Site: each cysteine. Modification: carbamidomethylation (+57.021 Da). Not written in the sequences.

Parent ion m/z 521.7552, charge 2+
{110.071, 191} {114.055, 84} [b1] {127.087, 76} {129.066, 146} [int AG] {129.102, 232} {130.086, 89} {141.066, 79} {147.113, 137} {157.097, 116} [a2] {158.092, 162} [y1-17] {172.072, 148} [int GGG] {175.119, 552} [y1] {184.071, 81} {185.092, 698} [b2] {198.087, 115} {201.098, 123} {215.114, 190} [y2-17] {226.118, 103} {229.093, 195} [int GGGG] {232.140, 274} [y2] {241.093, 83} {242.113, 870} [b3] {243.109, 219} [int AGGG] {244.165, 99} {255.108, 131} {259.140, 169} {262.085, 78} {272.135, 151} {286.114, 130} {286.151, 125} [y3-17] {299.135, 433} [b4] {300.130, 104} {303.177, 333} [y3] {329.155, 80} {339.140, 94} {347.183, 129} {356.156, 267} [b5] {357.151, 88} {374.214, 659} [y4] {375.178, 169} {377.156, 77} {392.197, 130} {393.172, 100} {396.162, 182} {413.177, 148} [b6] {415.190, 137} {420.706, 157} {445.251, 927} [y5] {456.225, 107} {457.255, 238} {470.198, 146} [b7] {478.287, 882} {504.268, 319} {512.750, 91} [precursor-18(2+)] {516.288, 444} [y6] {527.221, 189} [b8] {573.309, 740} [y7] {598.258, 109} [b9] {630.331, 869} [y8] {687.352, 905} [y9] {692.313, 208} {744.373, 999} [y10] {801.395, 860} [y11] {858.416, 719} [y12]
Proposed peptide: [+42.0106]-AAGGGGGGAAAAGR (99%)
Theoretical neutral mass: 1041.4952 Da; Precursor error: +0.6 ppm; Share of listed intensity explained: 71%; Protein's organism: Homo sapiens; Stretches of unproven order: none

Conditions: Sample: Homo sapiens. Conditions of this sample: clinical group: histologically normal; time: fetal; material: placenta; extract: basic reversed-phase peptide fractionation; method: basic reversed-phase fractionation, LTQ Orbitrap Elite; fraction: 16. Fragmented using HCD.